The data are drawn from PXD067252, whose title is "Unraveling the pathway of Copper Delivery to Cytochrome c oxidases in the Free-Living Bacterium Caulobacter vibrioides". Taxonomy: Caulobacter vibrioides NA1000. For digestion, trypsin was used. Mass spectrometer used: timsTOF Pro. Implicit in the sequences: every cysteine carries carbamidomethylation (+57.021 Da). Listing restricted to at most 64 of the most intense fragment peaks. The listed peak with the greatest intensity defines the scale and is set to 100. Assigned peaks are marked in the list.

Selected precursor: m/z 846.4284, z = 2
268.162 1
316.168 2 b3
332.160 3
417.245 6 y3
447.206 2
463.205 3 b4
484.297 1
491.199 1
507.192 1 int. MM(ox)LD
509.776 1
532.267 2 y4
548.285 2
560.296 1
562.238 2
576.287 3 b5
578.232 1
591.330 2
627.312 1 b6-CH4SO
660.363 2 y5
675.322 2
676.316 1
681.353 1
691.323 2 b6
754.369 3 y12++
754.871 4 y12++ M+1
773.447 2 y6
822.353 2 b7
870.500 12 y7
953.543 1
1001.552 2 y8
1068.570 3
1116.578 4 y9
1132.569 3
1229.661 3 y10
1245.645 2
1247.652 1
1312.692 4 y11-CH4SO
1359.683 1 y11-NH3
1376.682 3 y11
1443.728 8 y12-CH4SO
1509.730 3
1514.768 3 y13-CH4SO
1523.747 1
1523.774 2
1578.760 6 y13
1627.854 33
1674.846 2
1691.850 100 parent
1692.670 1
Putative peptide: IAMM(ox)LDMPLKDIER
Probability correct: 80%
Close rivals: IAMMLDM(ox)PLKDIER 15%
Protein's organism: Caulobacter vibrioides | Observed mass: 1690.842 Da